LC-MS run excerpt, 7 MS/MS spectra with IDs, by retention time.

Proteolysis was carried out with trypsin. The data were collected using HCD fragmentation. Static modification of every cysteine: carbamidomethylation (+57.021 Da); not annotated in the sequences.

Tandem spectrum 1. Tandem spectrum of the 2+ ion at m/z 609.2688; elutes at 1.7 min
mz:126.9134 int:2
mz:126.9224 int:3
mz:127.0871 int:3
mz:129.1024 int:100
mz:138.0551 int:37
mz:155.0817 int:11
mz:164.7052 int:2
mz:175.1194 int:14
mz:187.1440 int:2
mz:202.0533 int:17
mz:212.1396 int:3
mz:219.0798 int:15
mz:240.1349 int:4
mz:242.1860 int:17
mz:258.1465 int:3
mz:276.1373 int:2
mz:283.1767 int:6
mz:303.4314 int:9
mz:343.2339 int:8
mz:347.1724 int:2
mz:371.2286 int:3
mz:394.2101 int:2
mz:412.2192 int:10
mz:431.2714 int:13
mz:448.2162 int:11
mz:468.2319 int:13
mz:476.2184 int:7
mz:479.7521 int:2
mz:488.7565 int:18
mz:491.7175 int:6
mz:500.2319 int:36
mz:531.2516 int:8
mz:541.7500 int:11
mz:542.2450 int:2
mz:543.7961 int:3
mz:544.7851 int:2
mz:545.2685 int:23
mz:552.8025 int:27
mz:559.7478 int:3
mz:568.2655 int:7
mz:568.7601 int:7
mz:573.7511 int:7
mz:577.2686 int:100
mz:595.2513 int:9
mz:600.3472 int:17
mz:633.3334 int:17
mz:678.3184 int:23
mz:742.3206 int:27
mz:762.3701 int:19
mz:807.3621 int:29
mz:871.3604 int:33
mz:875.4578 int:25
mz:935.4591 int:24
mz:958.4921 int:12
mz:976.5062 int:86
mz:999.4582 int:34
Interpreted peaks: 175.12 = y1; 448.22 = y4; 595.25 = y5; 742.32 = y6; 871.36 = y7; 999.46 = y8; 500.23 = y8++; 573.75 = y9++; 219.08 = b2; 347.17 = b3; 476.22 = b4; 531.25 = y5-CH4SO; 678.32 = y6-CH4SO; 807.36 = y7-CH4SO; 935.46 = y8-CH4SO; 468.23 = y8-CH4SO++; 491.72 = y8-NH3++; 541.75 = y9-CH4SO++; 155.08 = b2-CH4SO; 283.18 = b3-CH4SO; 412.22 = b4-CH4SO; 577.27 = prec-CH4SO++
First choice: AM[Oxidation]KEFM[Oxidation]GSER 99%
Mods: oxidation on M2 and oxidation on M6
Formula: C49H80N14O18S2
Share of listed intensity explained: 47%
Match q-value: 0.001

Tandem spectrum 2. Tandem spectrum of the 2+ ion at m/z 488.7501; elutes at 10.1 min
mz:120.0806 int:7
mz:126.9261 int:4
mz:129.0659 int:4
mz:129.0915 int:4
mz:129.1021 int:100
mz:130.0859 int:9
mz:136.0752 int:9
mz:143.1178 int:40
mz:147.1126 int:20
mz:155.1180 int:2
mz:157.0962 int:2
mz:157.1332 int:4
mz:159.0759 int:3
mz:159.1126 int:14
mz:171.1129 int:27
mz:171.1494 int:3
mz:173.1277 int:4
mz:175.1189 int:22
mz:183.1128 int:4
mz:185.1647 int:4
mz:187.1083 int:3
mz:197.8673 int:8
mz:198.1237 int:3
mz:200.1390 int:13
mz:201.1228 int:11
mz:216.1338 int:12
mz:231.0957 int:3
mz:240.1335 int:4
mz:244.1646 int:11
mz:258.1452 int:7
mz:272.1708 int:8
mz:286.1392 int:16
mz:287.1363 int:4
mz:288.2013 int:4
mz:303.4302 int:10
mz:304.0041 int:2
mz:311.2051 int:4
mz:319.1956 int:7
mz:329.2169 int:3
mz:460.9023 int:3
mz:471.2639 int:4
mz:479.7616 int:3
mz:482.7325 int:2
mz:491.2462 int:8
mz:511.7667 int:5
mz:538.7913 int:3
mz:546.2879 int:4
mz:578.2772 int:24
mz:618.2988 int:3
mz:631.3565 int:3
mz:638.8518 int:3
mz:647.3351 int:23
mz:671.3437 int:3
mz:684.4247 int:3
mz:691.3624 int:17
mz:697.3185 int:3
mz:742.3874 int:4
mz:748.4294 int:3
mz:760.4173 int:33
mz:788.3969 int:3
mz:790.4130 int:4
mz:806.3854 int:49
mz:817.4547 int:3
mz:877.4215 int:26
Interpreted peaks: 147.11 = y1; 319.20 = y3; 491.25 = y5; 578.28 = y6; 691.36 = y7; 806.39 = y8; 877.42 = y9; 171.11 = b2; 286.14 = b3; 129.10 = y1-H2O; 130.09 = y1-NH3; 143.12 = a2; 258.15 = a3
First choice: VADLSGDATK 99%
Mods: none
Formula: C40H69N11O17
Share of listed intensity explained: 53%
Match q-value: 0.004

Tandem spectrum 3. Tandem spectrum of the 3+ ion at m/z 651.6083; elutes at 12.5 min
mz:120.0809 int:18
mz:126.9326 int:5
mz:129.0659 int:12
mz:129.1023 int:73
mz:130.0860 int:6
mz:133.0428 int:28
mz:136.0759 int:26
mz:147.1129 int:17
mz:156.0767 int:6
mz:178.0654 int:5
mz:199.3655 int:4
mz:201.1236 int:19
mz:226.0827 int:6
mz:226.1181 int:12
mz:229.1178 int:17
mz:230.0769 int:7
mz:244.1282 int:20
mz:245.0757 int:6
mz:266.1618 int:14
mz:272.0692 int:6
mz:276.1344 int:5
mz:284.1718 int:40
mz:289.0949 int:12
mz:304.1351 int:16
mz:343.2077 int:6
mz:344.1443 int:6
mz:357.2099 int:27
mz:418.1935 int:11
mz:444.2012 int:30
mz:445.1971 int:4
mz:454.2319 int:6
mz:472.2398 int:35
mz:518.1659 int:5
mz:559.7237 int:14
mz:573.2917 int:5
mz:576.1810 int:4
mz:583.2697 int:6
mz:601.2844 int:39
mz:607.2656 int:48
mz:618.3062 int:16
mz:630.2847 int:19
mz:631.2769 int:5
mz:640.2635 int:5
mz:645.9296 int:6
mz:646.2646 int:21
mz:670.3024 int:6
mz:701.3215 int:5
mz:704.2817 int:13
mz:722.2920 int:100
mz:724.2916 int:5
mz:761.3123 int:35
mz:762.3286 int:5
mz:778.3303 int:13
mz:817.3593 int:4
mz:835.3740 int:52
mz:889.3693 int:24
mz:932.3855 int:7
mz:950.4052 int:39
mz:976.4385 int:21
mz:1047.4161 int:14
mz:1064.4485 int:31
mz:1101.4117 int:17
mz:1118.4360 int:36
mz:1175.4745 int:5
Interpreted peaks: 147.11 = y1; 284.17 = y2; 444.20 = y3; 607.27 = y4; 304.14 = y4++; 722.29 = y5; 835.37 = y6; 418.19 = y6++; 950.41 = y7; 1064.45 = y8; 244.13 = b2; 357.21 = b3; 472.24 = b4; 601.28 = b5; 761.31 = b6; 889.37 = b7; 1118.44 = b9; 559.72 = b9++; 129.10 = y1-H2O; 130.09 = y1-NH3; 266.16 = y2-H2O; 704.28 = y5-H2O; 817.36 = y6-H2O; 932.39 = y7-H2O; 1047.42 = y8-NH3; 1175.47 = y9-NH3; 226.12 = b2-H2O; 454.23 = b4-H2O; 583.27 = b5-H2O; 1101.41 = b9-NH3; 573.29 = a5; 645.93 = prec-NH3+++; 201.12 = internal-DL-CO; 229.12 = internal-DL; 230.08 = internal-ND; 245.08 = internal-DE; 289.09 = internal-CQ; 344.14 = internal-DLD; 518.17 = internal-CQND; 133.04 = imm. C(cam); 136.08 = imm. Y
First choice: KDLDECQNDLDYCHK 99%
Mods: only the fixed ones
Formula: C79H121N23O31S2
Share of listed intensity explained: 82%
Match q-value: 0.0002

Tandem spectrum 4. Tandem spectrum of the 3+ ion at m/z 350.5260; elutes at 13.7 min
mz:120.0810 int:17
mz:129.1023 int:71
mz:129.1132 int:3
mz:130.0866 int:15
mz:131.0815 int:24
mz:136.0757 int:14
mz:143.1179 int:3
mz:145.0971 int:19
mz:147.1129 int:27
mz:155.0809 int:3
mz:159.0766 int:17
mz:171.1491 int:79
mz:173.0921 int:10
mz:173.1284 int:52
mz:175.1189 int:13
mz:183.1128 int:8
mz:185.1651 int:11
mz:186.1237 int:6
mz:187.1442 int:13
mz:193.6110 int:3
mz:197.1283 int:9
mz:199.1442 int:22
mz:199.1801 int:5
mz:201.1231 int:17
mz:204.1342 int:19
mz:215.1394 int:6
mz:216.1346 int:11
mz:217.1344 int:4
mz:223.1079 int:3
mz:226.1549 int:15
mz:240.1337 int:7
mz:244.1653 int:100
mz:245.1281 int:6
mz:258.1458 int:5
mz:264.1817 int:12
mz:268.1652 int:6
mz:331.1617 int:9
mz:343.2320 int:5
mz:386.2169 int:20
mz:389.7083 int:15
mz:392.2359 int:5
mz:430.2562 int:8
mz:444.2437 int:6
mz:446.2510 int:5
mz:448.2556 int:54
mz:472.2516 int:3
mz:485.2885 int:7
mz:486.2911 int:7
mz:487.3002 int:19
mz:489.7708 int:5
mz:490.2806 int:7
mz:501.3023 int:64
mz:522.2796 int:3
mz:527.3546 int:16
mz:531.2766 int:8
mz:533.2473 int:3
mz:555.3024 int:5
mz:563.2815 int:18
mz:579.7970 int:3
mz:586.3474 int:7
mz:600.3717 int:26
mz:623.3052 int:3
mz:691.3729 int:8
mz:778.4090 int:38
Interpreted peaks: 147.11 = y1; 204.13 = y2; 448.26 = y4; 563.28 = y5; 691.37 = y6; 778.41 = y7; 389.71 = y7++; 446.25 = y8++; 489.77 = y9++; 159.08 = b2; 129.10 = y1-H2O; 130.09 = y1-NH3; 186.12 = y2-H2O; 131.08 = a2; 244.17 = a3; 331.16 = internal-SKD; 444.24 = internal-ISKD; 120.08 = imm. F
First choice: ASISKDPFGK 99%
Mods: none
Formula: C47H76N12O15
Share of listed intensity explained: 44%
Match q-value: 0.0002

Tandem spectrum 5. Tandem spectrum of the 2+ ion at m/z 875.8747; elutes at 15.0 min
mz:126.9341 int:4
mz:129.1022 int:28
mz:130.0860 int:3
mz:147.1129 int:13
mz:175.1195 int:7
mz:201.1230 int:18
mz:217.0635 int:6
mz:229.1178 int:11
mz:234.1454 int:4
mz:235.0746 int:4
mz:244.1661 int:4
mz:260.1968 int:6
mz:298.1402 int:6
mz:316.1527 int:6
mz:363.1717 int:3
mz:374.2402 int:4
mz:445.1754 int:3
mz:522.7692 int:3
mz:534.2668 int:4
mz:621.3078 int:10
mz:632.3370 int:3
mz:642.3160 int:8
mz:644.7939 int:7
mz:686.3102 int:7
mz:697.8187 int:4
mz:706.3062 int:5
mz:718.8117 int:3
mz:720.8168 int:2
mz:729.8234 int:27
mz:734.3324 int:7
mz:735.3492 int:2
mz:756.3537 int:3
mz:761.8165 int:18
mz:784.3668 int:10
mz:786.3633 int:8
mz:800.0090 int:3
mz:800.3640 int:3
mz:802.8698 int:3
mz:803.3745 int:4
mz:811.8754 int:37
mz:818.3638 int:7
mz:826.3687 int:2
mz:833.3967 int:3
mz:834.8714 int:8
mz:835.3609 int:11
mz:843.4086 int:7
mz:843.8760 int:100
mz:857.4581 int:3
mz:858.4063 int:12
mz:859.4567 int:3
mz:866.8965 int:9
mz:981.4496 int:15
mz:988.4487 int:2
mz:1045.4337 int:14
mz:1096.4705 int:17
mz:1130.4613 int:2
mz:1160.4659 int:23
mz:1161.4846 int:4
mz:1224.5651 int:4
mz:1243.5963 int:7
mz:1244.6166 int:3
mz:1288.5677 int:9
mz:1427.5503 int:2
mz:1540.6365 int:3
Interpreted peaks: 147.11 = y1; 260.20 = y2; 374.24 = y3; 534.27 = y4; 621.31 = y5; 784.37 = y6; 1045.43 = y9; 1160.47 = y10; 1288.57 = y11; 644.79 = y11++; 761.82 = y13++; 818.36 = y14++; 229.12 = b2; 316.15 = b3; 706.31 = b6; 1130.46 = b10; 129.10 = y1-H2O; 130.09 = y1-NH3; 981.45 = y9-CH4SO; 1096.47 = y10-CH4SO; 1224.57 = y11-CH4SO; 729.82 = y13-CH4SO++; 786.36 = y14-CH4SO++; 298.14 = b3-H2O; 445.18 = b4-H2O; 756.35 = b8-CH4SO; 1427.55 = b13-CH4SO; 1540.64 = b14-CH4SO; 201.12 = a2; 843.88 = prec-CH4SO++; 363.17 = internal-SM[Oxidation]K
First choice: DISM[Oxidation]KDGGM[Oxidation]YSCNLK 99%
Mods: oxidation on M4 and oxidation on M9
Formula: C70H115N19O27S3
Share of listed intensity explained: 67%
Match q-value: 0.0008

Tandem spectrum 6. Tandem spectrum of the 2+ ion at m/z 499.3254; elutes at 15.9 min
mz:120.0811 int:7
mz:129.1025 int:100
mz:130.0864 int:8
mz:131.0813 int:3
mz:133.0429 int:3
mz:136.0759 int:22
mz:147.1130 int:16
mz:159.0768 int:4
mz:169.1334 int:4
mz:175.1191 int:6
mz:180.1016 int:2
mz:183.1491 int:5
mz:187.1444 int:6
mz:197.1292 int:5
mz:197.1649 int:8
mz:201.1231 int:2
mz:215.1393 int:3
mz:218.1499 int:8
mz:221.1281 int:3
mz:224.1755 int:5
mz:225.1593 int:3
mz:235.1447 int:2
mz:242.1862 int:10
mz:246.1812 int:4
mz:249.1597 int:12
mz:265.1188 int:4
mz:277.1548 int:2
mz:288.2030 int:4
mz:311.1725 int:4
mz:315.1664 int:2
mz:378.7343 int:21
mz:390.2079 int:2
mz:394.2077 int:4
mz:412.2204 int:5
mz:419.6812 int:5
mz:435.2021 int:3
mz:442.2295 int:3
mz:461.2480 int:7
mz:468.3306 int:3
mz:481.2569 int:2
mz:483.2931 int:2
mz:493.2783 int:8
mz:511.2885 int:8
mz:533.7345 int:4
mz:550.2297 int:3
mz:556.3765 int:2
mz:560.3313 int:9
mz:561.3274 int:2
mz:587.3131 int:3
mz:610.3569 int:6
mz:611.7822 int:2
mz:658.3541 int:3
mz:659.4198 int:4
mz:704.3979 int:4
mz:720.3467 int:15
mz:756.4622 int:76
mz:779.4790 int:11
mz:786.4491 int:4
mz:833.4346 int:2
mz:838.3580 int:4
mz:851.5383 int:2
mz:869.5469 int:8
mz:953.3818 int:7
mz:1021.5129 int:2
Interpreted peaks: 147.11 = y1; 246.18 = y2; 756.46 = y7; 378.73 = y7++; 869.55 = y8; 242.19 = b2; 851.54 = b8; 129.10 = y1-H2O; 130.09 = y1-NH3; 215.14 = y4-NH3++; 224.18 = b2-H2O; 225.16 = b2-NH3; 311.17 = internal-PVN; 315.17 = internal-VNT; 412.22 = internal-PVNT; 511.29 = internal-PVNTV; 610.36 = internal-PVNTVV
First choice: KLPVNTVVK 99%
Mods: none
Formula: C46H84N12O12
Share of listed intensity explained: 55%
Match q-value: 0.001
Likely interfering peptide: TGDGVIDCKDMER/3 at m/z 499.22, with 159.08 = b2; 175.12 = y1; 435.20 = y3; 550.23 = y4; 838.36 = y6; 953.38 = y7

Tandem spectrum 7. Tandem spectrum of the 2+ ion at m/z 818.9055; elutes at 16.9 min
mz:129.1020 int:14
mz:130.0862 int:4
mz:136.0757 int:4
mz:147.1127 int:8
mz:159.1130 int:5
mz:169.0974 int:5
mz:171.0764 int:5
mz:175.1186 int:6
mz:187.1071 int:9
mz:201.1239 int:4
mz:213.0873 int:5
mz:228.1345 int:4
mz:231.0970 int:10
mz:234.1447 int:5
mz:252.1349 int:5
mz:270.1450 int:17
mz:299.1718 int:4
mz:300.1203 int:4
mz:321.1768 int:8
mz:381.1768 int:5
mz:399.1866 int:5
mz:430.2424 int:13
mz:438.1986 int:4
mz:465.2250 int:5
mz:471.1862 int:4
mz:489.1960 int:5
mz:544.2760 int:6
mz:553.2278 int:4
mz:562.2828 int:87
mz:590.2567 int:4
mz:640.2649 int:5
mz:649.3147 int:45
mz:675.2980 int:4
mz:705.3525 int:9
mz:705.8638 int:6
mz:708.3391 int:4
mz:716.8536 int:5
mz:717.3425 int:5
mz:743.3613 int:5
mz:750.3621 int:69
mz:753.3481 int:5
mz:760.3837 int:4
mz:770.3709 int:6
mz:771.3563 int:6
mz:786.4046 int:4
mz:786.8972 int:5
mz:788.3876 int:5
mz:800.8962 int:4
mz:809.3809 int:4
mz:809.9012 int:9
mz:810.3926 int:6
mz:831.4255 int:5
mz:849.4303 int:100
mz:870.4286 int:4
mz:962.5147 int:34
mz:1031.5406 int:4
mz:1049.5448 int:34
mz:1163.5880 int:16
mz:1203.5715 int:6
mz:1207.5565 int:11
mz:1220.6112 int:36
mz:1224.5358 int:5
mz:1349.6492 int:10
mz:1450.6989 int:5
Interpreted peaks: 147.11 = y1; 234.14 = y2; 321.18 = y3; 465.23 = y5; 562.28 = y6; 649.31 = y7; 750.36 = y8; 849.43 = y9; 962.51 = y10; 1049.54 = y11; 1163.59 = y12; 1220.61 = y13; 1349.65 = y14; 1450.70 = y15; 187.11 = b2; 675.30 = b7; 129.10 = y1-H2O; 130.09 = y1-NH3; 544.28 = y6-H2O; 831.43 = y9-H2O; 1031.54 = y11-H2O; 716.85 = y15-H2O++; 717.34 = y15-NH3++; 169.10 = b2-H2O; 270.15 = b3-H2O; 399.19 = b4-H2O; 770.37 = b8-H2O; 771.36 = b8-NH3; 159.11 = a2; 809.90 = prec-H2O++; 810.39 = prec-NH3++; 201.12 = internal-SI; 213.09 = internal-TE-H2O; 231.10 = internal-TE
First choice: VSTEGNSIVTSPGSSSK 99%
Mods: none
Formula: C66H113N19O29
Share of listed intensity explained: 79%
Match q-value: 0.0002